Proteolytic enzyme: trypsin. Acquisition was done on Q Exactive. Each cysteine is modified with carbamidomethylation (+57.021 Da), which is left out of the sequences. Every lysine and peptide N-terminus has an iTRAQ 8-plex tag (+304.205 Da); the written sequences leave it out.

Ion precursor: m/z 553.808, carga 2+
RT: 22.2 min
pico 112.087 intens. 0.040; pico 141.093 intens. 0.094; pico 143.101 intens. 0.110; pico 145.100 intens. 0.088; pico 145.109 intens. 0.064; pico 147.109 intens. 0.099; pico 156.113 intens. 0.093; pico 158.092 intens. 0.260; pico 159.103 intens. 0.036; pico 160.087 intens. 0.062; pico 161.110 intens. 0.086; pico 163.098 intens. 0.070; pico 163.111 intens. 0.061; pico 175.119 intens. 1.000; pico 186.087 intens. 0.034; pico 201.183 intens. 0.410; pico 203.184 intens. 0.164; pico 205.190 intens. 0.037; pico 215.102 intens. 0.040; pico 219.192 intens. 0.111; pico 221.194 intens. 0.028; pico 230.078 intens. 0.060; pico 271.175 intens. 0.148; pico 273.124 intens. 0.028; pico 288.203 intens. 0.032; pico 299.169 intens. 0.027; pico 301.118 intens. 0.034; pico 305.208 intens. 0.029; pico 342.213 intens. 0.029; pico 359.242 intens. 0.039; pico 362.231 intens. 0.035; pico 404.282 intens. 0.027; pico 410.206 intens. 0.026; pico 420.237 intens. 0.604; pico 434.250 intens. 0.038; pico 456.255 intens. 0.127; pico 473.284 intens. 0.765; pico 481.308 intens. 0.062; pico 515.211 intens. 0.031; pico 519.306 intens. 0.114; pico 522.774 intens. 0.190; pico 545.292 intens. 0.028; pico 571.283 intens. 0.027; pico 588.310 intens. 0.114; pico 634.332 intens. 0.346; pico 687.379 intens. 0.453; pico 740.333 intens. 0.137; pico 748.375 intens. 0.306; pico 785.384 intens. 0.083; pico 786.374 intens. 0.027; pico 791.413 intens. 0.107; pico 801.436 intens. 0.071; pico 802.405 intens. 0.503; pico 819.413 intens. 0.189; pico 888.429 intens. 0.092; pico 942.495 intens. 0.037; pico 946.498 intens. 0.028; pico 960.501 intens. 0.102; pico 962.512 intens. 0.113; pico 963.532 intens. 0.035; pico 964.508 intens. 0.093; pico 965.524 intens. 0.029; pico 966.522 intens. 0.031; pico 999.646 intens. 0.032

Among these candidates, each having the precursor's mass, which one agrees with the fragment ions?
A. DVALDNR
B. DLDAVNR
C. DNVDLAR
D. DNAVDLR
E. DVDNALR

Answer E: DVDNALR.

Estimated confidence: high
Marked peaks: Imm-R-NH3 = 112.087, y1-NH3+ = 158.092, y1+ = 175.119, internal NA = 186.087, internal VD = 215.102, internal DN = 230.078, y2-NH3+ = 271.175, y2+ = 288.203, internal NAL = 299.169, y3-NH3+ = 342.213, y3+ = 359.242, b1+ = 420.237, y4-NH3+ = 456.255, y4+ = 473.284, b2+ = 519.306, parent-NH3++ = 545.292, y5-NH3+ = 571.283, y5+ = 588.310, b3+ = 634.332, y6+ = 687.379, b4+ = 748.375, b5+ = 819.413